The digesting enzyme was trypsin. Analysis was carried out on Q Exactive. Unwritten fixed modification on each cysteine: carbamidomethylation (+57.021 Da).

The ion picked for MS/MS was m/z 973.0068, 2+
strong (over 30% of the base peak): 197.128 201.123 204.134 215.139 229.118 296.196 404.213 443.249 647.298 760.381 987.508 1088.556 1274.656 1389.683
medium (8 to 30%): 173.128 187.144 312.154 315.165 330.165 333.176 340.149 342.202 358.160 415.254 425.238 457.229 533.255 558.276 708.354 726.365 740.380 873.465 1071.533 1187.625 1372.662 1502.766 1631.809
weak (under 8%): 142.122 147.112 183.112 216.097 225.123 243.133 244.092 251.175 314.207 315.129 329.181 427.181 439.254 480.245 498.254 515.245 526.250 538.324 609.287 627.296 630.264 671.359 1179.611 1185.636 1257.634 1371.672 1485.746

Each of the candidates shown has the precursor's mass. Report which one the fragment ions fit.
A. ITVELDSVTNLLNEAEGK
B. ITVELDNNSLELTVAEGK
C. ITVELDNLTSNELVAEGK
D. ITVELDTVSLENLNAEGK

A.

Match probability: 0.99
Peak labels: 147.112 y1 | 173.128 internal TV-CO | 183.112 internal TV-H2O | 187.144 a2 | 197.128 b2-H2O | 201.123 internal TV | 204.134 y2 | 215.139 b2 | 216.097 internal TN | 225.123 internal EL-H2O | 229.118 internal VE | 243.133 internal EL | 244.092 internal NE | 296.196 b3-H2O | 312.154 internal TVE-H2O | 314.207 b3 | 315.129 internal NEA | 315.165 y3-H2O | 329.181 internal TNL | 330.165 internal TVE | 333.176 y3 | 340.149 internal ELD-H2O | 342.202 internal VEL | 358.160 internal ELD | 404.213 y4 | 415.254 a4 | 425.238 b4-H2O | 443.249 b4 | 457.229 internal VELD | 515.245 y5-H2O | 533.255 y5 | 538.324 b5-H2O | 647.298 y6 | 671.359 b6 | 740.380 b7-H2O | 760.381 y7 | 873.465 y8 | 987.508 y9 | 1071.533 y10-NH3 | 1088.556 y10 | 1185.636 b11 | 1187.625 y11 | 1257.634 y12-NH3 | 1274.656 y12 | 1371.672 y13-H2O | 1372.662 y13-NH3 | 1389.683 y13 | 1485.746 y14-NH3 | 1502.766 y14 | 1631.809 y15